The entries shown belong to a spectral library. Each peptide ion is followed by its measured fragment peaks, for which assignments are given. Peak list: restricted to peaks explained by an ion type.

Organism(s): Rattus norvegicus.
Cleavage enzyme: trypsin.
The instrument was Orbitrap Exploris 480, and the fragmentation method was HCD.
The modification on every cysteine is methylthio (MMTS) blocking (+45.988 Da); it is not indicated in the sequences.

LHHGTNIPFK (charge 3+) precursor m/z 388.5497
391.233   100% y3
660.320   58% b6
147.113   48% y1
217.133   46% int(PF-CO)
294.181   43% y2
129.102   36% y1-H2O
130.086   29% y1-NH3
330.664   27% b6 2+
196.120   25% y3 2+
110.071   25% imm. H
245.128   23% int(PF)
410.177   18% int(HGTN)
642.304   16% b6-H2O
321.657   16% b6-H2O 2+
773.404   12% b7
251.149   12% b2
275.125   10% int(HH)
457.250   9% y8 2+
546.276   9% b5
120.081   8% imm. F
273.644   8% b5 2+
525.779   8% y9 2+
276.172   7% y2-H2O
264.640   7% b5-H2O 2+
Confidence in the match: 0.99